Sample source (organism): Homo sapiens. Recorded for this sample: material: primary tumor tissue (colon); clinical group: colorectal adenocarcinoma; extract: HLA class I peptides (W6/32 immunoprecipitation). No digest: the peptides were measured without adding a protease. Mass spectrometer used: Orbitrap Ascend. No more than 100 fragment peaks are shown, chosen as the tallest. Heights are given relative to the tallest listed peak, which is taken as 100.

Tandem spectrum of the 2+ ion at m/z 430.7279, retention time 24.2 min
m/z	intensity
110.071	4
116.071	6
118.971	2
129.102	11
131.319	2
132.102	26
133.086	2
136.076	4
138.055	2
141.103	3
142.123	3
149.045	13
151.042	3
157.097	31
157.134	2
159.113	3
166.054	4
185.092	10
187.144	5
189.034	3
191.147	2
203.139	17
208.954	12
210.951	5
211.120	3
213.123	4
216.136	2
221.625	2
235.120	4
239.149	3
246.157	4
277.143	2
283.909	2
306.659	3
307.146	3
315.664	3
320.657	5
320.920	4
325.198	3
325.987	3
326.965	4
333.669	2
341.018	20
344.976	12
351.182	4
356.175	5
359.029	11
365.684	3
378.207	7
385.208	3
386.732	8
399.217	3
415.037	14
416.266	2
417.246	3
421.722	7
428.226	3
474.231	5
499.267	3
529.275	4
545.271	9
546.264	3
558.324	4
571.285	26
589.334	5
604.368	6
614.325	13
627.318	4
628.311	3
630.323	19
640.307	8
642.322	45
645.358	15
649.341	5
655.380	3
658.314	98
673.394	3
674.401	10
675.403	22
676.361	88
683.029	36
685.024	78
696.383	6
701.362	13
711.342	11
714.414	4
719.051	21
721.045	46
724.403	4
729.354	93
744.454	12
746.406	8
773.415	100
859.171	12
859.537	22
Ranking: {"SPSRTEAL": "99%"}
Mods: none | Calculated monoisotopic mass: 859.4399 Da | Error: +1.5 ppm | Explained intensity: 52% | Bond coverage: 7 of 7 | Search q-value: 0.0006 | Order not fixed by the main ion series: none
Annotation: y1 (132.102), a2 (157.097), b2 (185.092), y2 (203.139), b6-H2O 2+ (320.657), b7-H2O 2+ (356.175), y7-H2O 2+ (378.207), prec-H2O 2+ (421.722), b4 (428.226), SRTE internal (474.231), b5 (529.275), PSRTE internal (571.285), y5 (589.334), a6 (630.323), b6-H2O (640.307), PSRTEA internal (642.322), b6 (658.314), y6 (676.361), a7 (701.362), b7-H2O (711.342), b7 (729.354), y7 (773.415)